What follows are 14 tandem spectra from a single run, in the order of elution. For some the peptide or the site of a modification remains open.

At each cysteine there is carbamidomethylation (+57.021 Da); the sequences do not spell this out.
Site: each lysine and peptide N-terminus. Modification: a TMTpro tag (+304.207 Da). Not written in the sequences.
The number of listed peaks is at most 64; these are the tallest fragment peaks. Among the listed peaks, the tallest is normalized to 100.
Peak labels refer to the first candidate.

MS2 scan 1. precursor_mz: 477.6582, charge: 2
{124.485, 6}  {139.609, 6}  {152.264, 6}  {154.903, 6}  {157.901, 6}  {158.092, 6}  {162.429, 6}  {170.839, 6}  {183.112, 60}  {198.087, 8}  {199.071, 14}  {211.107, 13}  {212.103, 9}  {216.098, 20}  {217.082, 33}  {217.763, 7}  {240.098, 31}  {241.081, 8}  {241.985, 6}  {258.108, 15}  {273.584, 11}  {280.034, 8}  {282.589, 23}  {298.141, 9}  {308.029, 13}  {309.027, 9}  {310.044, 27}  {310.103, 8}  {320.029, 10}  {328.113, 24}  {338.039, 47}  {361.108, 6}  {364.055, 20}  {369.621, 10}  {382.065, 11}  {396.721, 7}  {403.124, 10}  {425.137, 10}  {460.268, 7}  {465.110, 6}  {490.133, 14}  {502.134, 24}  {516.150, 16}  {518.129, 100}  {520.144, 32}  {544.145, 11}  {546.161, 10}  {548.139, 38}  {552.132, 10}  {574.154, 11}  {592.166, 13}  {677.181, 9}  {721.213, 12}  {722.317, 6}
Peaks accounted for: no assignments
Top candidate: none found

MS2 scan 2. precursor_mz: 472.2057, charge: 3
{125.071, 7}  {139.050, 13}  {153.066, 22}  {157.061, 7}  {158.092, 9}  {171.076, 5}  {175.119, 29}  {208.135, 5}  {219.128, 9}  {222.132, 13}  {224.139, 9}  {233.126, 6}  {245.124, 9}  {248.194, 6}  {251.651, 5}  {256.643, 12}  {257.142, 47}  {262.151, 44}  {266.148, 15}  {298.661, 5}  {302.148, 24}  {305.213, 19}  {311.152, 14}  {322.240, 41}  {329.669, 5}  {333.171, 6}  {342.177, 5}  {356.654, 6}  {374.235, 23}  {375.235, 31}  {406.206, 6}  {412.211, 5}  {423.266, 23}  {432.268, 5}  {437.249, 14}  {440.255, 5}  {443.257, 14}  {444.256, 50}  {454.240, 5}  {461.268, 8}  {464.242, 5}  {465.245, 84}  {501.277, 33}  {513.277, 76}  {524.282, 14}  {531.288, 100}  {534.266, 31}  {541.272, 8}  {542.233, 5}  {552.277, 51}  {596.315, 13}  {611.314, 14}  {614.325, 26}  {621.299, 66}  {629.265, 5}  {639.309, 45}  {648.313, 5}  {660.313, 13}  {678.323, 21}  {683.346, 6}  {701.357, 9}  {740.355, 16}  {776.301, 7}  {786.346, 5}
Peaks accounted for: 175.119 y1 +R | 262.151 y2 +S | 375.235 y3 +L | 542.233 y4 +S(+79.97) | 629.265 y5 +S | 776.301 y6 +M(+15.99) | 465.245 b1 +C | 552.277 b2 +S | 639.309 b3 +S | 786.346 b4 +M(+15.99) | 158.092 y1-NH3 | 245.124 y2-NH3 | 444.256 y4-H3PO4 | 531.288 y5-H3PO4 | 266.148 y5-H3PO4^2 | 678.323 y6-H3PO4 | 534.266 b2-H2O | 621.299 b3-H2O | 437.249 a1 | 524.282 a2 | 611.314 a3 | 305.213 cleaved tag
Top candidate: CSSM(+15.99)SS(+79.97)LSR - 0.99
Theoretical neutral mass: 1413.5954 Da
Cleavages seen: 8 of 8
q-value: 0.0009
Protein match: Protein transport protein Sec16A (SEC16A, O15027)
Position in protein: 2293-2301
Organism: Homo sapiens

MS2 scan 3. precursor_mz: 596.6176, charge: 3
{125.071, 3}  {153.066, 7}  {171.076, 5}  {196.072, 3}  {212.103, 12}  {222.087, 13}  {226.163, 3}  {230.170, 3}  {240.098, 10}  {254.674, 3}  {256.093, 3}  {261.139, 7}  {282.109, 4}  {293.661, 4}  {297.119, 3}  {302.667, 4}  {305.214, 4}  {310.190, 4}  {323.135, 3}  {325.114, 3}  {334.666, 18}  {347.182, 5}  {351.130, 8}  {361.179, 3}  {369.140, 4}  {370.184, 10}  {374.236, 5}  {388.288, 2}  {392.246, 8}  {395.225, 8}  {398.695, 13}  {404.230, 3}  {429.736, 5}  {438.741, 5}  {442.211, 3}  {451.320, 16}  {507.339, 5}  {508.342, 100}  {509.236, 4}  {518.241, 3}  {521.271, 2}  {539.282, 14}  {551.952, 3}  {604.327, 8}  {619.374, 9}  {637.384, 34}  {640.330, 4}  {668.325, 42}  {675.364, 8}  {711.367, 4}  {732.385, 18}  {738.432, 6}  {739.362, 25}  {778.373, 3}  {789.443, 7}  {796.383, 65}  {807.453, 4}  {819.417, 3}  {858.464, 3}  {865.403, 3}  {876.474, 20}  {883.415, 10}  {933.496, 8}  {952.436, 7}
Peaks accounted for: 451.320 y1 +K | 226.163 y1^2 | 508.342 y2 +G | 254.674 y2^2 | 637.384 y3 +E | 738.432 y4 +T | 392.246 b1 +S | 539.282 b2 +M(+15.99) | 668.325 b3 +E | 739.362 b4 +A | 796.383 b5 +G | 883.415 b6 +S | 619.374 y3-H2O | 310.190 y3-H2O^2 | 807.453 y5-H3PO4 | 404.230 y5-H3PO4^2 | 521.271 b2-H2O | 604.327 b3-CH4SO | 675.364 b4-CH4SO | 732.385 b5-CH4SO | 778.373 b5-H2O | 819.417 b6-CH4SO | 865.403 b6-H2O | 952.436 b7-H3PO4 | 640.330 a3 | 711.367 a4 | 305.214 cleaved tag
Top candidate: SM(+15.99)EAGSS(+79.97)TEGK - 0.98
Theoretical neutral mass: 1786.8305 Da
Cleavages seen: 10 of 10
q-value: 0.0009
Protein match: Solute carrier family 23 member 2 (SLC23A2, Q9UGH3)
Position in protein: 12-22
Organism: Homo sapiens

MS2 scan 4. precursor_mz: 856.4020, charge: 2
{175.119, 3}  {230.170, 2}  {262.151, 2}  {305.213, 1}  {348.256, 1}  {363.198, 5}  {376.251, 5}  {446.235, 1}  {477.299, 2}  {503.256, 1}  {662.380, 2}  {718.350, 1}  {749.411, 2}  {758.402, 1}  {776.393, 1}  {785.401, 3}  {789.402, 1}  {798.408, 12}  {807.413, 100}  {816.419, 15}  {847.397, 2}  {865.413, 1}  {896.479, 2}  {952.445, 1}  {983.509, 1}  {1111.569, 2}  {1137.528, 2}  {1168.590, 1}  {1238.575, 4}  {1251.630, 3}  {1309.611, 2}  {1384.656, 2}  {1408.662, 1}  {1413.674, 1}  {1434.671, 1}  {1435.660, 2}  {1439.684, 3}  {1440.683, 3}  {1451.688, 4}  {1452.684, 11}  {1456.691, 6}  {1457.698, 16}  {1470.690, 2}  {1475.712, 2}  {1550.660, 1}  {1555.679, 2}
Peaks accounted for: 175.119 y1 +R | 262.151 y2 +S | 363.198 y3 +T | 376.251 b1 +A | 477.299 b2 +T | 662.380 b4 +GQ | 749.411 b5 +S | 896.479 b6 +F | 983.509 b7 +S | 1111.569 b8 +Q | 1168.590 b9 +G | 446.235 y4-H3PO4 | 503.256 y5-H3PO4 | 718.350 y7-H3PO4 | 865.413 y8-H3PO4 | 952.445 y9-H3PO4 | 1137.528 y11-H3PO4 | 1238.575 y12-H3PO4 | 1251.630 b10-H3PO4 | 348.256 a1 | 807.413 precursor-H3PO4^2 | 847.397 precursor-H2O^2 | 305.213 cleaved tag
Top candidate: ATGQSFSQGT(+79.97)TSR - 0.98
Theoretical neutral mass: 1710.7899 Da
Cleavages seen: 11 of 12
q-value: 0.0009
Protein match: Catenin delta-2 (CTNND2, Q9UQB3)
Position in protein: 197-209
Organism: Homo sapiens

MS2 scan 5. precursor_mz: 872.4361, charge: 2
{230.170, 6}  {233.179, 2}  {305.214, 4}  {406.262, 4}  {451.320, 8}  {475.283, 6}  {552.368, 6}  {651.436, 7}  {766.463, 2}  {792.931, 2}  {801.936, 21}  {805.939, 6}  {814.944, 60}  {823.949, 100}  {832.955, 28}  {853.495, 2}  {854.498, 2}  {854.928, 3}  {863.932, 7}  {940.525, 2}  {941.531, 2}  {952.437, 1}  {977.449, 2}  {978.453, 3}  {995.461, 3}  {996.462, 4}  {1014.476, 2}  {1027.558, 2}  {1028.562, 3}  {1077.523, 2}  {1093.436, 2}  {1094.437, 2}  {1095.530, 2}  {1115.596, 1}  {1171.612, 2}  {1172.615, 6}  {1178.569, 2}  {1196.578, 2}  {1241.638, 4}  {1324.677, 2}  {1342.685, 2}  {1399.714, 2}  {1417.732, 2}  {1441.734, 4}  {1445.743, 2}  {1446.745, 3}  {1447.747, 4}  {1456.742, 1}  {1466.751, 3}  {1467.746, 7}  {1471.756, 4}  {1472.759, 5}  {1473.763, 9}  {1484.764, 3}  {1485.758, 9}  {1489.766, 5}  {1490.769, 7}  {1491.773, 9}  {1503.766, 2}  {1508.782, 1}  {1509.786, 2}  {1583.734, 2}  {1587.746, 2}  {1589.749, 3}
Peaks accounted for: 451.320 y1 +K | 552.368 y2 +T | 651.436 y3 +V | 766.463 y4 +D | 853.495 y5 +S | 940.525 y6 +S | 1027.558 y7 +S | 1171.612 y9 +GS | 406.262 b1 +T | 1093.436 b8 | 475.283 b2-H3PO4 | 995.461 b8-H3PO4 | 305.214 cleaved tag | 941.531 y6 isotope | 1094.437 b8 isotope
Top candidate: TS(+79.97)GSSSSDVTK - 0.85
Theoretical neutral mass: 1742.8585 Da
Cleavages seen: 9 of 10
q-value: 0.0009
Protein match: Cytospin-B (SPECC1, Q5M775)
Position in protein: 311-321
Organism: Homo sapiens

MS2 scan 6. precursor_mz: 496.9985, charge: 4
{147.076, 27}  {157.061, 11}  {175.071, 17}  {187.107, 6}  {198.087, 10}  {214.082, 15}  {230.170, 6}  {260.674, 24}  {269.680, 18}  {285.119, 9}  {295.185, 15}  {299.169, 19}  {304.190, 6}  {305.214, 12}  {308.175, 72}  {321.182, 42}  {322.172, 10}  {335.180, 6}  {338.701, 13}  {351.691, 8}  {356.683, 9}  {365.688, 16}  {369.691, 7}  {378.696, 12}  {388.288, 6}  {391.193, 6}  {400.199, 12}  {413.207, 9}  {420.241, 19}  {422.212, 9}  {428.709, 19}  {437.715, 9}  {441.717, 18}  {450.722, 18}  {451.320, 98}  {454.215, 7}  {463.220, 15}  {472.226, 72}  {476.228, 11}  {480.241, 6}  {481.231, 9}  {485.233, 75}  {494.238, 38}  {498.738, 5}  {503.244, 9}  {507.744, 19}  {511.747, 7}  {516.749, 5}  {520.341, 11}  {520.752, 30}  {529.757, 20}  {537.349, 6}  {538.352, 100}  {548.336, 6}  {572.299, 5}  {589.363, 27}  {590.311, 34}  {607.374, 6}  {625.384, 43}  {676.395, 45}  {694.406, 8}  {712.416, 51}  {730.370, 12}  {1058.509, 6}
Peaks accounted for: 451.320 y1 +K | 538.352 y2 +S | 269.680 y2^2 | 625.384 y3 +S | 712.416 y4 +S | 420.241 b1 +D | 520.341 y2-H2O | 260.674 y2-H2O^2 | 607.374 y3-H2O | 304.190 y3-H2O^2 | 694.406 y4-H2O | 590.311 b3-H3PO4 | 305.214 cleaved tag
Top candidate: DTS(+79.97)PSSGSAVSSSK - 0.70; else DT(+79.97)SPSSGSAVSSSK - 0.10; else DTSPS(+79.97)SGSAVSSSK - 0.05
The peaks do not settle the modification site.
Protein match: Periphilin-1 (PPHLN1, Q8NEY8)
Position in protein: 203-216
Organism: Homo sapiens

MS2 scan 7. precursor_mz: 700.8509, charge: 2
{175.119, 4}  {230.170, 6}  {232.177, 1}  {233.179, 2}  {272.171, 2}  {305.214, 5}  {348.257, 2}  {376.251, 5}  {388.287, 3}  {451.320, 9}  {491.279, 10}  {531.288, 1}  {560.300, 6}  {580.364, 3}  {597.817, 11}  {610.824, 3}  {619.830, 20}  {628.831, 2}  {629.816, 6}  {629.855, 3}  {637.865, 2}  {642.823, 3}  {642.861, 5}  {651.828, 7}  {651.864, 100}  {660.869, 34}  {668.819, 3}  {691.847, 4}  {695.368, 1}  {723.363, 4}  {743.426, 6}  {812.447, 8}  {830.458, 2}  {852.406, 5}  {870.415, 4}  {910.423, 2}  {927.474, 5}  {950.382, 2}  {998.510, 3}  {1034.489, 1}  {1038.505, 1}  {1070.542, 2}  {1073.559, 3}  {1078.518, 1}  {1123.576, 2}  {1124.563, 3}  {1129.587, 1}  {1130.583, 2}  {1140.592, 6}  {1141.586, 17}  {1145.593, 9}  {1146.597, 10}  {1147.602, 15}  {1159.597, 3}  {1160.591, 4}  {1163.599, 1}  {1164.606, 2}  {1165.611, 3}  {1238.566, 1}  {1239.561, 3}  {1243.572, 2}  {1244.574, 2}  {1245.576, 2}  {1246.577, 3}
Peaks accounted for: no assignments
Top candidate: unassigned

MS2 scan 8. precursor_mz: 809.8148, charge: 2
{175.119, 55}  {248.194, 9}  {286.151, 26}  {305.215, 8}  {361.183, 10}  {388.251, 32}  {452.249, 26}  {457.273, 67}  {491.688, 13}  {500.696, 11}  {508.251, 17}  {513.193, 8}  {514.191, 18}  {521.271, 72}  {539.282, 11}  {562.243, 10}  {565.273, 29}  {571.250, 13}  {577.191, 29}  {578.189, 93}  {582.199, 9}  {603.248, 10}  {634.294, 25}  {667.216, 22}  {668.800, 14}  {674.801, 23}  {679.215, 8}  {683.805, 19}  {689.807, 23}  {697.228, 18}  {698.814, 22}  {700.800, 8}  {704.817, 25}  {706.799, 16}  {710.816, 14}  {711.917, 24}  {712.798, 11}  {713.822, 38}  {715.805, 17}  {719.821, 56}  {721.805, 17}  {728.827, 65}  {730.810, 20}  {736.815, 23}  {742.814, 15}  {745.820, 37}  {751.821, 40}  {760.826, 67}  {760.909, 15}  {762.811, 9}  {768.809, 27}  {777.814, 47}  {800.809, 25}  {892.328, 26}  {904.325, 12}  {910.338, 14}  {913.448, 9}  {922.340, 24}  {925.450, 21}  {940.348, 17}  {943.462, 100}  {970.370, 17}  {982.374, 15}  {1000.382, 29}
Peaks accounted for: no assignments
Top candidate: no peptide assigned

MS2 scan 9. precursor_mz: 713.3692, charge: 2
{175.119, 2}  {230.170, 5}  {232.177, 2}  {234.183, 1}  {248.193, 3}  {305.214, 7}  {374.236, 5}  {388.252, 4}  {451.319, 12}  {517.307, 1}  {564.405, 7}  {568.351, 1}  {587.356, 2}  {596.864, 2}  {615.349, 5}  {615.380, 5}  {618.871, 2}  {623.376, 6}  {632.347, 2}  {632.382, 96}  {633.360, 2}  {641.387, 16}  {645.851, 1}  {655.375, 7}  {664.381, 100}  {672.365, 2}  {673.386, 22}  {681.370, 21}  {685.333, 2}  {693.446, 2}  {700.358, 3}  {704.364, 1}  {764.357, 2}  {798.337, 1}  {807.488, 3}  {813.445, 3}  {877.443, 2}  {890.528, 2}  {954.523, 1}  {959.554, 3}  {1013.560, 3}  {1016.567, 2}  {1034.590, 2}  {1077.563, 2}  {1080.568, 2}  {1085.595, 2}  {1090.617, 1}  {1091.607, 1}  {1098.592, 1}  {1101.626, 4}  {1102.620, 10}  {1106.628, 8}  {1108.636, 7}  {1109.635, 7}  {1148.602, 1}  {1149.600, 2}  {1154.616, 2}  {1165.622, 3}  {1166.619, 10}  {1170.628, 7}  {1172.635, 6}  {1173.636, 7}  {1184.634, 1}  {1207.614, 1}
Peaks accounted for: 451.319 y1 +K | 564.405 y2 +L | 954.523 y6 | 890.528 y6-CH4SO | 764.357 b5-H3PO4 | 798.337 b5-CH4SO | 877.443 b6-H3PO4 | 664.381 precursor-H3PO4^2 | 681.370 precursor-CH4SO^2 | 704.364 precursor-H2O^2 | 305.214 cleaved tag
Top candidate: S(+79.97)GGEM(+15.99)LK - 0.45

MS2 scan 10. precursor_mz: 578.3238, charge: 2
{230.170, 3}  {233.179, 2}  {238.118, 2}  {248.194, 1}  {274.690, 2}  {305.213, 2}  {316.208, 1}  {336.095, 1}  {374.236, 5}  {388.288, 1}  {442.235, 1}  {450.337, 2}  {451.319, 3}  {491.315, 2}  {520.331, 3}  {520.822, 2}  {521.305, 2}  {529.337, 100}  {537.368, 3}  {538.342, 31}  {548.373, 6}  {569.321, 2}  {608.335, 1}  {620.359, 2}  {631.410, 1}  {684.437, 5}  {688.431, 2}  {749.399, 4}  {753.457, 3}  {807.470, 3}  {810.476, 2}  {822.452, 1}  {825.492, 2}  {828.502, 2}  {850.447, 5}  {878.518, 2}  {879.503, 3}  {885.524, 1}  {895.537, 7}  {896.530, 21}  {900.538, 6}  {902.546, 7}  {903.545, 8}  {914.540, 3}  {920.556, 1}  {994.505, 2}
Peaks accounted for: no assignments
Top candidate: none found

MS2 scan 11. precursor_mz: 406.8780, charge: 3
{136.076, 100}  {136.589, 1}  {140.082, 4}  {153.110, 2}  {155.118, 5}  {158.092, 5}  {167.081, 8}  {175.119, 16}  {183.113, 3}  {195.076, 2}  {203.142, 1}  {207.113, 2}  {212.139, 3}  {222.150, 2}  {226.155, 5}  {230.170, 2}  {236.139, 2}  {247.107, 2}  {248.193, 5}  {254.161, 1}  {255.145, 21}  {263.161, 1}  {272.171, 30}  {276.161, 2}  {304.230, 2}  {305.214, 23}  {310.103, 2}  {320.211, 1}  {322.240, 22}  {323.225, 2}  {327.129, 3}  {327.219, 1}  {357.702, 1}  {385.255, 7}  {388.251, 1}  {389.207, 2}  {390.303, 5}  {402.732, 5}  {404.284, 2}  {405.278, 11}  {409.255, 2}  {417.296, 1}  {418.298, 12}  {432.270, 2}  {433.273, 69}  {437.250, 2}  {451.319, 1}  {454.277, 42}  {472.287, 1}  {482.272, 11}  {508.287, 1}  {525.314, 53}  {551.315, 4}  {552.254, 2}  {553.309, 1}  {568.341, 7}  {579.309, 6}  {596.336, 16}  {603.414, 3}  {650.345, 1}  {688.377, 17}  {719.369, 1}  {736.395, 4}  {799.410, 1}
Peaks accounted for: 175.119 y1 +R | 272.171 y2 +P | 136.589 y2^2 | 385.255 y3 +L | 552.254 y4 +S(+79.97) | 433.273 b1 +Q | 596.336 b2 +Y | 158.092 y1-NH3 | 254.161 y2-H2O | 255.145 y2-NH3 | 454.277 y4-H3PO4 | 525.314 y5-H3PO4 | 263.161 y5-H3PO4^2 | 688.377 y6-H3PO4 | 579.309 b2-NH3 | 650.345 b3-NH3 | 736.395 b4-H3PO4 | 405.278 a1 | 568.341 a2 | 136.076 imm Y | 305.214 cleaved tag
Top candidate: QYAS(+79.97)LPR - 0.65

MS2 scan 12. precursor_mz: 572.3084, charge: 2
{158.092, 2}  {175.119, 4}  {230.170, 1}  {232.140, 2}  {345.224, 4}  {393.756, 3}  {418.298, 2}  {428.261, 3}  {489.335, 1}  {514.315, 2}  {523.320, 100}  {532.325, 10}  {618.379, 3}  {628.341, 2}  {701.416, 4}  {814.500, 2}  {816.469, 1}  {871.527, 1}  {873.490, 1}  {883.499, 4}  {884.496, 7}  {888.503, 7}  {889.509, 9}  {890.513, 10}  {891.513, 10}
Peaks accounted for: 175.119 y1 +R | 232.140 y2 +G | 345.224 y3 +L | 418.298 b1 +L | 489.335 b2 +A | 618.379 b3 +E | 158.092 y1-NH3 | 428.261 y4-H3PO4 | 628.341 y6-H3PO4 | 701.416 b4-H3PO4 | 814.500 b5-H3PO4 | 871.527 b6-H3PO4 | 523.320 precursor-H3PO4^2
Top candidate: LAET(+79.97)LGR - 0.95
Theoretical neutral mass: 1142.6021 Da
Cleavages seen: 6 of 6
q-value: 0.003
Protein match: LIM and senescent cell antigen-like-containing domain protein 1 (LIMS1, P48059)
Position in protein: 318-324
Organism: Homo sapiens

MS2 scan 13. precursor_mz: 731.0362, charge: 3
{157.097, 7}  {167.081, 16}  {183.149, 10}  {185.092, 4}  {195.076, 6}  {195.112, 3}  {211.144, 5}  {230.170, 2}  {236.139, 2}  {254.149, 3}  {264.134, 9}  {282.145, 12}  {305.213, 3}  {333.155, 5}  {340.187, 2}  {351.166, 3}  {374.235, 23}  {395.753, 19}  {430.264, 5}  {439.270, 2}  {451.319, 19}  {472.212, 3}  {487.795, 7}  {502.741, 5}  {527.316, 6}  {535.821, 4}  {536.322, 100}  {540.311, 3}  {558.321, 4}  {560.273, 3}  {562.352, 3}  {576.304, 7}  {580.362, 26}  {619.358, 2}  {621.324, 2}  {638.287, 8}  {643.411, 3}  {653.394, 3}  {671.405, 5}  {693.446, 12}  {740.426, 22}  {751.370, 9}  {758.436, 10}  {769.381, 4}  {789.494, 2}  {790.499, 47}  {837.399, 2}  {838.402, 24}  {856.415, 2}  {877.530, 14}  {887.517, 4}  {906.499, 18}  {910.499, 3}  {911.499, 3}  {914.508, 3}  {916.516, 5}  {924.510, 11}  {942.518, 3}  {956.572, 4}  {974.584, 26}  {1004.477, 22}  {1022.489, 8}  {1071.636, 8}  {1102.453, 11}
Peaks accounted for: 451.319 y1 +K | 580.362 y2 +E | 693.446 y3 +L | 790.499 y4 +P | 395.753 y4^2 | 877.530 y5 +S | 439.270 y5^2 | 974.584 y6 +P | 487.795 y6^2 | 1071.636 y7 +P | 536.322 y7^2 | 472.212 b1 +S(+79.97) | 769.381 b4 +PSL | 856.415 b5 +S | 562.352 y2-H2O | 430.264 y5-H2O^2 | 956.572 y6-H2O | 527.316 y7-H2O^2 | 619.358 y9-H3PO4^2 | 558.321 b3-H3PO4 | 638.287 b3-H2O | 671.405 b4-H3PO4 | 751.370 b4-H2O | 758.436 b5-H3PO4 | 838.402 b5-H2O | 1022.489 b7-H3PO4 | 1102.453 b7-H2O | 157.097 int(PS-CO) | 167.081 int(PS-H2O) | 183.149 int(PL-CO) | 185.092 int(PS) | 195.112 int(PP) | 211.144 int(PL) | 264.134 int(PPS-H2O) | 282.145 int(PPS) | 340.187 int(PLE) | 621.324 int(PPSPLE) | 305.213 cleaved tag
Top candidate: S(+79.97)PSLSPS(+79.97)PPSPLEK - 0.95
Theoretical neutral mass: 2190.0872 Da
Cleavages seen: 10 of 13
Protein match: Microtubule-associated protein 1B (MAP1B, P46821)
Position in protein: 1256-1269
Organism: Homo sapiens

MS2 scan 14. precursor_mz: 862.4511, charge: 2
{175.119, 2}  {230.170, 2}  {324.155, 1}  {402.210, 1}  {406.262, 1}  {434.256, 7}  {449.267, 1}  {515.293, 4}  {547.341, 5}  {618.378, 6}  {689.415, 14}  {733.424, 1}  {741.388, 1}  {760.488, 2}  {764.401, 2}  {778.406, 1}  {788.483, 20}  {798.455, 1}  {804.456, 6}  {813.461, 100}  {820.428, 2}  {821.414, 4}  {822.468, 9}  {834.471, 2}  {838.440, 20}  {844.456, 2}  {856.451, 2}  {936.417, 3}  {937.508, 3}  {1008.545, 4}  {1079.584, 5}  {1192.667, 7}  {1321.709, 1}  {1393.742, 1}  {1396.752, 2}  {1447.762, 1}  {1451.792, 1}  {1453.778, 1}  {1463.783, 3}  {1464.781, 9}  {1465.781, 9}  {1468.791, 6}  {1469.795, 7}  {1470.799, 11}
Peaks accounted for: 175.119 y1 +R | 936.417 y8 | 434.256 b1 +E | 547.341 b2 +L | 618.378 b3 +A | 689.415 b4 +A | 788.483 b5 +V | 402.210 y4-H3PO4 | 515.293 y5-H3PO4 | 741.388 y7-H3PO4 | 838.440 y8-H3PO4 | 937.508 y9-H3PO4 | 1008.545 y10-H3PO4 | 1079.584 y11-H3PO4 | 1192.667 y12-H3PO4 | 1451.792 b12-H3PO4 | 406.262 a1 | 760.488 a5 | 813.461 precursor-H3PO4^2 | 324.155 int(PPE)
Top candidate: ELAAVPPELTGS(+79.97)R - 0.55; else ELAAVPPELT(+79.97)GSR - 0.45
The peaks do not settle the modification site.

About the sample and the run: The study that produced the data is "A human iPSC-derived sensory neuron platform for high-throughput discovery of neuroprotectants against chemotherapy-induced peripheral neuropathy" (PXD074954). Organism of origin: Homo sapiens. Recorded for this sample: run type: fraction series; extract: Fe-NTA phosphopeptide enrichment; fraction: 2. Proteins were subjected to digestion with trypsin. Peptides were fragmented with HCD and the spectra were recorded on Orbitrap Ascend.